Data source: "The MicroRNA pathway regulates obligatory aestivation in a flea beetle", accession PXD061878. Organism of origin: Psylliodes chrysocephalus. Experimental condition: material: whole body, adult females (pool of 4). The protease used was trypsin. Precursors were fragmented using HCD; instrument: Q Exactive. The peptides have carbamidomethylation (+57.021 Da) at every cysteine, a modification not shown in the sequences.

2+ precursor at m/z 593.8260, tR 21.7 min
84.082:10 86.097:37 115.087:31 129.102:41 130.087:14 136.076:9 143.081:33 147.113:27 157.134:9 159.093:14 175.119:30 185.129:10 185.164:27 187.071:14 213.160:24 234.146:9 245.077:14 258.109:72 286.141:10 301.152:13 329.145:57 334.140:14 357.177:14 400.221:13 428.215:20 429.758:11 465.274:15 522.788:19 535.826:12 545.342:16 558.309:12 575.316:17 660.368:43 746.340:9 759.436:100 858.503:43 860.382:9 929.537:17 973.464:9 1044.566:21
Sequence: AADAVVDEIKR
How sure: 99%
Alternative assignments: none in contention
Modifications: none; Formula: C50H87N15O18; Theoretical neutral mass: 1185.6354 Da; Matched intensity: 72%; Bond coverage: 8 of 10; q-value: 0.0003; From protein: Peroxisomal multifunctional enzyme type 2 (PSYICH_LOCUS8535, A0A9P0GF57); Protein positions: 53-63; Protein's organism: Psylliodes chrysocephalus; Observed mass: 1185.637 Da; Stretches of unproven order: E8-K10
Assignments: immonium K-NH3 at 84.08, immonium L/I at 86.10, a2 at 115.09, b2 at 143.08, y1 at 175.12, int AD at 187.07, int DE at 245.08, b3 at 258.11, int DAV at 286.14, a4 at 301.15, b4 at 329.15, int ADAV at 357.18, a5 at 400.22, b5 at 428.22, y7++ at 429.76, y8++ at 465.27, y9++ at 522.79, y4 at 545.34, y10++ at 558.31, y5 at 660.37, y6 at 759.44, y7 at 858.50, y8 at 929.54, y9 at 1044.57